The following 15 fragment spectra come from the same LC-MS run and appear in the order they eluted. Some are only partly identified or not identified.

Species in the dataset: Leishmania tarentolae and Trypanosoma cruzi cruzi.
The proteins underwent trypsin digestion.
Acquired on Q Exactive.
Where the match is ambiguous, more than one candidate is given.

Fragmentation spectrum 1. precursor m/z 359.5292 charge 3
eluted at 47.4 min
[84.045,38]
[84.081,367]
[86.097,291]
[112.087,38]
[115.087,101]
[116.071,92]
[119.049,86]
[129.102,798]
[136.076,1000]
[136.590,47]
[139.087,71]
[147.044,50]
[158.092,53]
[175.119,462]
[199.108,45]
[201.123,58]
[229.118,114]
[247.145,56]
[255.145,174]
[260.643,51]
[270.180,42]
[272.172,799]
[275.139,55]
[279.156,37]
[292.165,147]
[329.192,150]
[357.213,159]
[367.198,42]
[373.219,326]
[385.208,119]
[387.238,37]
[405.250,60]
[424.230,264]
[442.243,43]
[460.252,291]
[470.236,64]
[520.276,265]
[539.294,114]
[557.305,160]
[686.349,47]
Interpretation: YKLDPSTPR [very strong, 98%]
Mods: none; Calculated monoisotopic mass: 1075.5662 Da; Explained intensity: 73%; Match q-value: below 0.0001; Observed mass: 1075.566 Da
Assigned peaks:
* 136.076 = immonium Y
* 272.172 = y2
* 175.119 = y1
* 84.081 = immonium K-NH3
* 373.219 = y3
* 460.252 = y4
* 86.097 = immonium L/I
* 520.276 = b4
* 255.145 = y2-NH3
* 557.305 = y5
* 357.213 = internal-KLD
* 292.165 = b2
* 229.118 = internal-LD
* 539.294 = y5-H2O
* 405.250 = b3
* 201.123 = internal-LD-CO
* 275.139 = b2-NH3
* 158.092 = y1-NH3
* 260.643 = b4(2+)
* 136.590 = y2(2+)
* 686.349 = b6-H2O
* 199.108 = internal-TP
* 442.243 = y4-H2O
* 112.087 = immonium R-NH3
* 387.238 = b3-H2O
* 279.156 = y5(2+)

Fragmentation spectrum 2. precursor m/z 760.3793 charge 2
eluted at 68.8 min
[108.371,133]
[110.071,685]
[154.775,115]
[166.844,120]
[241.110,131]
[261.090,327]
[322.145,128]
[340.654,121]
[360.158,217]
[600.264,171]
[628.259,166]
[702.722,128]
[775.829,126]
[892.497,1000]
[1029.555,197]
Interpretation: EMVMHPQPNLAPR [strong, 90%]
Mods: none; Calculated monoisotopic mass: 1518.7435 Da; Explained intensity: 73%; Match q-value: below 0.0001; Observed mass: 1518.744 Da
Assigned peaks:
* 892.497 = y8
* 110.071 = immonium H
* 261.090 = b2
* 360.158 = b3
* 1029.555 = y9
* 600.264 = a5
* 628.259 = b5

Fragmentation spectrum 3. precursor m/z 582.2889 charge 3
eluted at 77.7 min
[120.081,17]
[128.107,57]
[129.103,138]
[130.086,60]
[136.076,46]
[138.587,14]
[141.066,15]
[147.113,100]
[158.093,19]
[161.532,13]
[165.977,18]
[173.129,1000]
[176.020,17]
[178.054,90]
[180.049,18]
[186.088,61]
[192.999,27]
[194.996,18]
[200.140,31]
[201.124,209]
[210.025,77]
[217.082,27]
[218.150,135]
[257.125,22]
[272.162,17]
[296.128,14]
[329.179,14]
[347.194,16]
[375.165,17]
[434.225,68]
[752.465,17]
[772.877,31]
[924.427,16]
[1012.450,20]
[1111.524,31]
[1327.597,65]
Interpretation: SIANAYDRYSAVSEAK [strong, 90%]
Mods: none; Calculated monoisotopic mass: 1743.8428 Da; Explained intensity: 78%; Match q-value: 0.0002; Observed mass: 1743.845 Da
Assigned peaks:
* 173.129 = a2
* 201.124 = b2
* 129.103 = y1-H2O
* 218.150 = y2
* 147.113 = y1
* 434.225 = y4
* 186.088 = internal-AN
* 130.086 = y1-NH3
* 136.076 = immonium Y
* 200.140 = y2-H2O
* 772.877 = y14(2+)
* 217.082 = internal-SE
* 257.125 = internal-ANA
* 158.093 = internal-AN-CO
* 272.162 = b3
* 347.194 = y3
* 329.179 = y3-H2O

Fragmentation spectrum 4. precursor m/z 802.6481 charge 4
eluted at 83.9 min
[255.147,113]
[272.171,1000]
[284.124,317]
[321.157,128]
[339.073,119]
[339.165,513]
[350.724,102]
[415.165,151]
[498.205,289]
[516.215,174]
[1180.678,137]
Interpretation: [Gln->pyro-Glu]-QATMTETPTWHRPLQC[Carbamidomethyl]SSVKQEVKEPR [weak, 60%]
Observed mass: 3206.563 Da
Assigned peaks:
* 272.171 = y2
* 284.124 = b3
* 498.205 = b5-H2O
* 516.215 = b5
* 415.165 = b4
* 255.147 = y2-NH3

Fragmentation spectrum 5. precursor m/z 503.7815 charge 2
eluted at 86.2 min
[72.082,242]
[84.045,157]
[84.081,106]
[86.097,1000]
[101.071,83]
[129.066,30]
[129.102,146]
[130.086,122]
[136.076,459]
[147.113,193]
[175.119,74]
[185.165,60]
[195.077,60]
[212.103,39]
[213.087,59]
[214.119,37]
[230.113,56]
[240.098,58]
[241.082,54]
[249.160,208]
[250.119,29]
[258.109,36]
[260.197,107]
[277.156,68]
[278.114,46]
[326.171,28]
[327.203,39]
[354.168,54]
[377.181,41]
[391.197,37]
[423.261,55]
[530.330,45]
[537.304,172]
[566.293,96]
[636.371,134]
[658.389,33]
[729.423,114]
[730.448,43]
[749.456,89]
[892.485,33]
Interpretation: QELVNYLK [very strong, 99%]
Mods: none; Calculated monoisotopic mass: 1005.5495 Da; Explained intensity: 86%; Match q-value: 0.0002; Observed mass: 1005.548 Da
Assigned peaks:
* 86.097 = immonium L/I
* 136.076 = immonium Y
* 72.082 = immonium V
* 249.160 = internal-YL-CO
* 147.113 = y1
* 537.304 = y4
* 84.045 = immonium E-H2O
* 129.102 = y1-H2O
* 636.371 = y5
* 130.086 = y1-NH3
* 260.197 = y2
* 84.081 = immonium K-NH3
* 566.293 = b5-H2O
* 749.456 = y6
* 101.071 = a1
* 277.156 = internal-YL
* 240.098 = b2-H2O
* 230.113 = a2
* 423.261 = y3
* 241.082 = b2-NH3
* 354.168 = b3-NH3
* 278.114 = internal-NY
* 377.181 = internal-VNY
* 327.203 = internal-LVN
* 214.119 = internal-VN
* 391.197 = internal-NYL
* 258.109 = b2
* 250.119 = internal-NY-CO

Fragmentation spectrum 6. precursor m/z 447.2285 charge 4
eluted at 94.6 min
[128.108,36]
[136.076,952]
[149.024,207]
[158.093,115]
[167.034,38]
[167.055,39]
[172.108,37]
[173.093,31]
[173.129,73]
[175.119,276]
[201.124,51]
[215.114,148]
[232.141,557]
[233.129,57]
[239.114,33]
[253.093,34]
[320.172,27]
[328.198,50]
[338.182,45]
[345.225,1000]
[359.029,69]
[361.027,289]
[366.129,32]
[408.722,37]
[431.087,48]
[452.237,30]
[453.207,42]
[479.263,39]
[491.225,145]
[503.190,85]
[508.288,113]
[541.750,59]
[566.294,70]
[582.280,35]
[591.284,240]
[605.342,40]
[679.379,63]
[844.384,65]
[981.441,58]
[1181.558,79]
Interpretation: VTHDLIHSYDPYIGR [very strong, 99%]
Mods: none; Calculated monoisotopic mass: 1784.8846 Da; Explained intensity: 78%; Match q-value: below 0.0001; Observed mass: 1784.885 Da
Assigned peaks:
* 345.225 = y3
* 136.076 = immonium Y
* 232.141 = y2
* 175.119 = y1
* 591.284 = b10(2+)
* 215.114 = y2-NH3
* 158.093 = y1-NH3
* 508.288 = y4
* 503.190 = internal-HSYD
* 1181.558 = b10
* 173.129 = a2
* 566.294 = b5
* 679.379 = b6
* 201.124 = b2
* 328.198 = y3-NH3
* 338.182 = b3
* 453.207 = b4
* 605.342 = y5
* 479.263 = internal-HDLI
* 408.722 = b7(2+)
* 582.280 = b10-H2O(2+)
* 253.093 = internal-HD
* 239.114 = internal-TH
* 366.129 = internal-SYD
* 452.237 = b8(2+)
* 320.172 = b3-H2O

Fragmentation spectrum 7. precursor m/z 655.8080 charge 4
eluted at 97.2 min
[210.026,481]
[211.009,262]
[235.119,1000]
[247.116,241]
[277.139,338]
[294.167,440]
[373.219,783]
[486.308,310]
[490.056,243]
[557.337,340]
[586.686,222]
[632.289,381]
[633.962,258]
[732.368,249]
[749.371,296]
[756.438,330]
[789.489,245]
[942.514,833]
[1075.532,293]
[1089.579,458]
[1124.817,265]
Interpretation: HRPDGSVNM[Oxidation]GDDPHFWAQALPTR [strong, 90%]
Mods: oxidation on M9; Calculated monoisotopic mass: 2619.2037 Da; Explained intensity: 67%; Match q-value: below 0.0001; Observed mass: 2619.203 Da
Assigned peaks:
* 235.119 = internal-PH
* 942.514 = y8
* 373.219 = y3
* 1089.579 = y9
* 294.167 = b2
* 632.289 = b6-H2O
* 557.337 = y5
* 277.139 = b2-NH3
* 756.438 = y7
* 486.308 = y4
* 749.371 = b7

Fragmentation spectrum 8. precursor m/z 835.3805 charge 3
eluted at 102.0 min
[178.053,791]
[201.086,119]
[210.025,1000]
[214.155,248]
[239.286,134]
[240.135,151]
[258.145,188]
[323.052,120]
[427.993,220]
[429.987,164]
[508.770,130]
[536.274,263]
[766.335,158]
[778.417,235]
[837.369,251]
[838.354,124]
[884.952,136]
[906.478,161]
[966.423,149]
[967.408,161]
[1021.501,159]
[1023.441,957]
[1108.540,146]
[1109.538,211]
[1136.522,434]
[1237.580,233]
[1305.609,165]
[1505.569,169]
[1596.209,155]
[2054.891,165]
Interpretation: MREFMAAEGIMSEDQLNKM[Oxidation]EK [strong, 90%]
Mods: oxidation on M19; Calculated monoisotopic mass: 2503.1215 Da; Explained intensity: 38%; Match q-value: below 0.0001; Observed mass: 2503.120 Da
Assigned peaks:
* 1023.441 = b9
* 1136.522 = b10
* 837.369 = b7
* 778.417 = y6
* 1237.580 = y10
* 258.145 = y2-H2O
* 906.478 = y7
* 1021.501 = y8
* 766.335 = b6
* 966.423 = b8

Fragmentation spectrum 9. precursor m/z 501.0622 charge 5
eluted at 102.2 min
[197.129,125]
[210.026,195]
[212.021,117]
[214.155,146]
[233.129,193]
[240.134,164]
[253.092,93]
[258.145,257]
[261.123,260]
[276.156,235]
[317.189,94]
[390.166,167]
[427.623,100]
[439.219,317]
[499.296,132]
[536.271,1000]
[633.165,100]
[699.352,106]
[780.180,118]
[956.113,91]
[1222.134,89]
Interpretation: QIEKLPRPEALHDFQYPYEK [weak, 60%]
Observed mass: 2500.275 Da
Assigned peaks:
* 536.271 = y4
* 439.219 = y3
* 261.123 = internal-YP
* 258.145 = y2-H2O
* 276.156 = y2
* 233.129 = internal-YP-CO
* 390.166 = internal-PYE
* 214.155 = a2
* 499.296 = b4
* 253.092 = internal-HD

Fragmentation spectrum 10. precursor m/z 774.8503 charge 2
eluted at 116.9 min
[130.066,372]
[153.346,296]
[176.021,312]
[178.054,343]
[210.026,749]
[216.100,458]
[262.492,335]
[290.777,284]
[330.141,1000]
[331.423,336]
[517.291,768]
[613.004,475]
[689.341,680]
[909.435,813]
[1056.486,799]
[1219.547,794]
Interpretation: NSQYFGYGDGVWR [strong, 90%]
Mods: none; Calculated monoisotopic mass: 1547.6793 Da; Explained intensity: 60%; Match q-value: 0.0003; Observed mass: 1547.686 Da
Assigned peaks:
* 330.141 = b3
* 909.435 = y8
* 1056.486 = y9
* 1219.547 = y10
* 517.291 = y4
* 689.341 = y6
* 216.100 = internal-SQ

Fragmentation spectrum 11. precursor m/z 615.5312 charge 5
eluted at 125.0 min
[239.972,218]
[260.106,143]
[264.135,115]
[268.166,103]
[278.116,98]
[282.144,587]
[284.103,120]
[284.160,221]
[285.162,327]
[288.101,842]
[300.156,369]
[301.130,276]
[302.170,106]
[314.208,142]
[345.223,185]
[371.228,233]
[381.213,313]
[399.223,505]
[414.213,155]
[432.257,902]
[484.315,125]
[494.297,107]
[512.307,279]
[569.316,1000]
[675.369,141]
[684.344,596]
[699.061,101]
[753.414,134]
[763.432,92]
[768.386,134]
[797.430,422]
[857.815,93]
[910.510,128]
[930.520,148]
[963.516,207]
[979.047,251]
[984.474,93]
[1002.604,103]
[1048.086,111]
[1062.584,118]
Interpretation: SSMPTTVLYHGDQLGPRPLIILDHSVAR [strong, 90%]
Mods: none; Calculated monoisotopic mass: 3072.6179 Da; Explained intensity: 74%; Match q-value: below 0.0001; Observed mass: 3072.620 Da
Assigned peaks:
* 569.316 = y5
* 432.257 = y4
* 288.101 = b3-H2O
* 684.344 = y6
* 282.144 = internal-PTT-H2O
* 399.223 = y7(2+)
* 797.430 = y7
* 300.156 = internal-PTT
* 285.162 = y5(2+)
* 512.307 = y9(2+)
* 301.130 = internal-YH
* 979.047 = y18(2+)
* 284.160 = internal-TTV-H2O
* 345.223 = y3
* 414.213 = internal-LYH
* 314.208 = internal-TVL
* 675.369 = internal-PTTVLY
* 910.510 = y8
* 302.170 = internal-TTV
* 268.166 = internal-LGP
* 278.116 = a3

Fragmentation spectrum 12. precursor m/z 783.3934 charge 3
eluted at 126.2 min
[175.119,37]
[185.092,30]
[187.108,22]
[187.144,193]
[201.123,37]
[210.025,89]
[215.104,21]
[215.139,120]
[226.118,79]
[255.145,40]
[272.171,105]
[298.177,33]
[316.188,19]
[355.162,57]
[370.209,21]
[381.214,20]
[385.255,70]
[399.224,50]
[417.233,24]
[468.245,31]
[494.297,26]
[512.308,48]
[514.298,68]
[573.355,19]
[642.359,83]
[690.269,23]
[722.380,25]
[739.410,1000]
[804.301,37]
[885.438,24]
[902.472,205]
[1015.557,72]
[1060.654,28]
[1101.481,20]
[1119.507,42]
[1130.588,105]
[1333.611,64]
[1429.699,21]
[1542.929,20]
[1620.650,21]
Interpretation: TLTTLNDGSTDVDLYPQELPR [very strong, 99%]
Mods: none; Calculated monoisotopic mass: 2347.1543 Da; Explained intensity: 87%; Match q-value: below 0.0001; Observed mass: 2347.158 Da
Assigned peaks:
* 739.410 = y6
* 902.472 = y7
* 187.144 = a2
* 215.139 = b2
* 272.171 = y2
* 1130.588 = y9
* 642.359 = y5
* 226.118 = internal-PQ
* 1015.557 = y8
* 385.255 = y3
* 514.298 = y4
* 1333.611 = b13
* 355.162 = internal-PQE
* 399.224 = b4-H2O
* 512.308 = b5-H2O
* 1119.507 = b11
* 255.145 = y2-NH3
* 175.119 = y1
* 298.177 = b3-H2O
* 468.245 = internal-PQEL
* 722.380 = y6-NH3
* 885.438 = b9-H2O
* 417.233 = b4
* 187.108 = internal-DV-CO
* 215.104 = internal-DV
* 370.209 = y6(2+)
* 316.188 = b3

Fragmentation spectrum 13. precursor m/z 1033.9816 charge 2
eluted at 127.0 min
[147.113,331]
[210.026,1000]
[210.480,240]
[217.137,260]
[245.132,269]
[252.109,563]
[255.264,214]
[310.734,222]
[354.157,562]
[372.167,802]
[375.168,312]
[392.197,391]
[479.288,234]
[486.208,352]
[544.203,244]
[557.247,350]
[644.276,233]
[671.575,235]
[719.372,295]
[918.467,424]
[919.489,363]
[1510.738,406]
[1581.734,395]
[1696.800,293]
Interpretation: SFHNAGDYSAVAQIVDNMK [strong, 90%]
Mods: none; Calculated monoisotopic mass: 2065.9527 Da; Explained intensity: 58%; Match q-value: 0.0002; Observed mass: 2065.949 Da
Assigned peaks:
* 372.167 = b3
* 252.109 = internal-HN
* 354.157 = b3-H2O
* 918.467 = y8
* 1510.738 = y14
* 1581.734 = y15
* 392.197 = y3
* 486.208 = b4
* 557.247 = b5
* 147.113 = y1
* 375.168 = y3-NH3
* 719.372 = y6

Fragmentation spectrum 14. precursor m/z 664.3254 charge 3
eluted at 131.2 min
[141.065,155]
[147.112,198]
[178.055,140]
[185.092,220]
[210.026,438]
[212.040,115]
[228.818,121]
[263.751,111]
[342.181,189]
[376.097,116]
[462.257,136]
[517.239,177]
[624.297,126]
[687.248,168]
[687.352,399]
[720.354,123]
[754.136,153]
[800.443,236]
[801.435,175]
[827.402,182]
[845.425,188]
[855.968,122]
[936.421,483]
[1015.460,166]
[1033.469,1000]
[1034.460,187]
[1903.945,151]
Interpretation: GTPPFPTFIPSEEEDLSK [strong, 90%]
Mods: none; Calculated monoisotopic mass: 1989.9571 Da; Explained intensity: 63%; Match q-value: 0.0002; Observed mass: 1989.954 Da
Assigned peaks:
* 1033.469 = y9
* 936.421 = y8
* 687.352 = internal-PPFPTF
* 185.092 = internal-PS
* 147.112 = y1
* 342.181 = internal-PPF
* 845.425 = b8
* 827.402 = b8-H2O
* 517.239 = y9(2+)
* 687.248 = internal-PSEEED
* 1015.460 = y9-H2O
* 141.065 = b2-H2O
* 462.257 = y4
* 720.354 = y6

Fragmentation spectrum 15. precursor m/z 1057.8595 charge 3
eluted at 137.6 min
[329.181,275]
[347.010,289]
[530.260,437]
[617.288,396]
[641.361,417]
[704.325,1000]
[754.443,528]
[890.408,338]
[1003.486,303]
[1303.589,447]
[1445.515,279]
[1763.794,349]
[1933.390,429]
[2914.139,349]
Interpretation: VSAALAQLPSLTDLATTGGTGGDALWSSPEER [strong, 90%]
Mods: none; Calculated monoisotopic mass: 3170.5732 Da; Explained intensity: 71%; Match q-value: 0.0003; Observed mass: 3170.557 Da
Assigned peaks:
* 704.325 = y6
* 754.443 = b8
* 1303.589 = y12
* 530.260 = y4
* 641.361 = b7
* 617.288 = y5
* 890.408 = y7
* 1003.486 = y8
* 329.181 = b4